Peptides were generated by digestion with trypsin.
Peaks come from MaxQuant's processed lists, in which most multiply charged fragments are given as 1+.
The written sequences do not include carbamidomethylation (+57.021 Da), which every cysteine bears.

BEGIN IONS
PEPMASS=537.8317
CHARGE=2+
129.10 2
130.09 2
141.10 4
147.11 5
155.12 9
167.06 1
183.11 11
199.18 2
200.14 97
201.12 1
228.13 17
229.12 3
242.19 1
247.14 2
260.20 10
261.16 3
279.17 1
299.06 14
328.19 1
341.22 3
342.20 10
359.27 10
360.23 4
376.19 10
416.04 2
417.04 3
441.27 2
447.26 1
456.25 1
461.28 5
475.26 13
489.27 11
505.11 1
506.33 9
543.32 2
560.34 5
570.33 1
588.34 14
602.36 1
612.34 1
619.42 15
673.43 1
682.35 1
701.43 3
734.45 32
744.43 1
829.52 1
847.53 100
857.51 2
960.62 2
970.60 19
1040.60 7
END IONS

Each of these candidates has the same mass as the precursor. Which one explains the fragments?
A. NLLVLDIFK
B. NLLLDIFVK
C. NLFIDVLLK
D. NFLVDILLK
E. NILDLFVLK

Final answer: E, NILDLFVLK. Ion matches (b and y): 6 for A, 7 for B, 5 for C, 3 for D and 11 for E.

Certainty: firm
Labelled peaks: 129.10 is y1-H2O | 130.09 is y1-NH3 | 147.11 is y1 | 200.14 is a2 | 201.12 is internal LD-CO | 228.13 is b2 | 229.12 is internal LD | 242.19 is y2-H2O | 247.14 is internal FV | 260.20 is y2 | 261.16 is internal LF | 341.22 is b3 | 342.20 is internal ILD | 359.27 is y3 | 360.23 is internal LFV | 376.19 is internal DLF | 456.25 is b4 | 475.26 is internal DLFV | 489.27 is internal LDLF | 506.33 is y4 | 619.42 is y5 | 734.45 is y6 | 829.52 is y7-H2O | 847.53 is y7 | 960.62 is y8